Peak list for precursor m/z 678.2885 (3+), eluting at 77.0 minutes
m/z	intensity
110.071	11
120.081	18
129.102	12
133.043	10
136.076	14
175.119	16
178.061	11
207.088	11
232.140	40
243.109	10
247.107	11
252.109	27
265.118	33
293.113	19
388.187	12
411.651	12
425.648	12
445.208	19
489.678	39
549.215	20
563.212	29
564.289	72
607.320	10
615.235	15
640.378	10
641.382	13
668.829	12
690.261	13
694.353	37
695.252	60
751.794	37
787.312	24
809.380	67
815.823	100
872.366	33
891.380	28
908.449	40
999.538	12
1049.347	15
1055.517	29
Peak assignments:
110.071,imm. H
120.081,imm. F
133.043,imm. C(cam)
175.119,y1
232.140,y2
252.109,b2
425.648,b7^2
489.678,b8^2
563.212,b9^2
607.320,y5
690.261,b6
694.353,y6
787.312,b13^2
809.380,y7
891.380,y15^2
908.449,y8
1055.517,y9
Interpretation: GH[Carbamidomethyl]GEDHC[Carbamidomethyl]QFVDSFLDGR, 0.35 or [Carbamidomethyl]-GHGEDHC[Carbamidomethyl]QFVDSFLDGR, 0.30 or GHGEDH[Carbamidomethyl]C[Carbamidomethyl]QFVDSFLDGR, 0.10
Localization is not certain.
Observed mass: 2031.844 Da

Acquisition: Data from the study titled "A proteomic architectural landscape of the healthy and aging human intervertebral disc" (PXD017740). Sample from Homo sapiens. The sample: material: intervertebral disc; extract: 4M guanidine hydrochloride extract, tryptic peptides; fraction: high pH reversed-phase fraction 2. Digestion enzyme: trypsin. Instrument used: Orbitrap Fusion Lumos. Fragmentation used: HCD.